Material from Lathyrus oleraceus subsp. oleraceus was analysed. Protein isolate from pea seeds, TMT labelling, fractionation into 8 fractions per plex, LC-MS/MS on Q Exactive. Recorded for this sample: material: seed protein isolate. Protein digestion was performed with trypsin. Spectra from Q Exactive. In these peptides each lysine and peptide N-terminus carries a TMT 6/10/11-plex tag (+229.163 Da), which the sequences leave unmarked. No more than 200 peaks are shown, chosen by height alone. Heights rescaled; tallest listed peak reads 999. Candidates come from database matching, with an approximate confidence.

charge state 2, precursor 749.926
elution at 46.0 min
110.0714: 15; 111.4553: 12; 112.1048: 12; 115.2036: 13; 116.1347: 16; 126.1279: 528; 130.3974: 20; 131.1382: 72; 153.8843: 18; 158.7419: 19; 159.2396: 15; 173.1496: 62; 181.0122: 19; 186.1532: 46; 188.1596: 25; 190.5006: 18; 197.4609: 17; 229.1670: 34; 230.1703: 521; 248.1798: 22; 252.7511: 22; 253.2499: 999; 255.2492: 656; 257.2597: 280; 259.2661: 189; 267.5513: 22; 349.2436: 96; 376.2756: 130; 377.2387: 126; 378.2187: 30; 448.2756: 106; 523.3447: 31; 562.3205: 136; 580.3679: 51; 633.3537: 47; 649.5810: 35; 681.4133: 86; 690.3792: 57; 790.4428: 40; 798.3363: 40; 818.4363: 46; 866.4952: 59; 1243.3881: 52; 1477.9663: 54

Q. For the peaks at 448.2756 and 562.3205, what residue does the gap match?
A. The peaks are 114.0449 apart, matching asparagine (N) with residue mass 114.0429.

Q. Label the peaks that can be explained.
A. 376.2756 (y1 +K); 523.3447 (y2 +F); 580.3679 (y3 +G); 681.4133 (y4 +T); 866.4952 (y6 +GQ); 377.2387 (b1 +F); 448.2756 (b2 +A); 562.3205 (b3 +N); 633.3537 (b4 +A); 690.3792 (b5 +G); 818.4363 (b6 +Q); 349.2436 (a1); 790.4428 (a6); 230.1703 (tag ion); 126.1279 (reporter ion); 131.1382 (reporter ion)

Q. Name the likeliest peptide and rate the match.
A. {"FANAGQTGFK": 0.99}

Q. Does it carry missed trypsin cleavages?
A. Missed cleavages: none.